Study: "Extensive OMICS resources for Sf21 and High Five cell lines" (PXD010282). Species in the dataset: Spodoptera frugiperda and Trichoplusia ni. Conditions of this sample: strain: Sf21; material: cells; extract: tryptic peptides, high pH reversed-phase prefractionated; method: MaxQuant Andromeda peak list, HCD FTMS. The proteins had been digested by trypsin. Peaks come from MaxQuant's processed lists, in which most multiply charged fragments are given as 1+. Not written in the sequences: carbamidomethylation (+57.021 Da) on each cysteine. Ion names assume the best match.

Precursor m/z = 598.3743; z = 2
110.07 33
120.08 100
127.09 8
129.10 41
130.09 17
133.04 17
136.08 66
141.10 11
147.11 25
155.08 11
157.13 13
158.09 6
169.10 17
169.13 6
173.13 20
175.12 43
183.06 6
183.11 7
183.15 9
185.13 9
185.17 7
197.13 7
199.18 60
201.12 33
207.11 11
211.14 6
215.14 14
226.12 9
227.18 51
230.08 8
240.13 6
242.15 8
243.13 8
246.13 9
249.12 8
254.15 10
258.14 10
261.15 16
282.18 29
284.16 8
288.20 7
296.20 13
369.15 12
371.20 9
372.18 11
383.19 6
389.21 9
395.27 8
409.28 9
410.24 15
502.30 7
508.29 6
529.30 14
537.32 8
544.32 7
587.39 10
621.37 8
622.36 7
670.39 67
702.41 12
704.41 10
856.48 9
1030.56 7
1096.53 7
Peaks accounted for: y(1) +K (147.11), y(2) +N (261.15), y(3) +Q (389.21), y(4) +I (502.30), y(6) +PA (670.39), y(8) +SV (856.48), b(2) +IL (227.18), y(1)-H2O (129.10), y(1)-NH3 (130.09), y(3)-H2O (371.20), y(3)-NH3 (372.18), b(4)-H2O (409.28), a(2) (199.18), int PAI (282.18), int SVP (284.16), int PAIQ (410.24)
Call: ILLSVPAIQNK
How sure: leaning
Alternatives: ILLSVPALQNK, doubtful
Mass alone cannot separate the I and L versions.
Precursor neutral mass: 1194.734 Da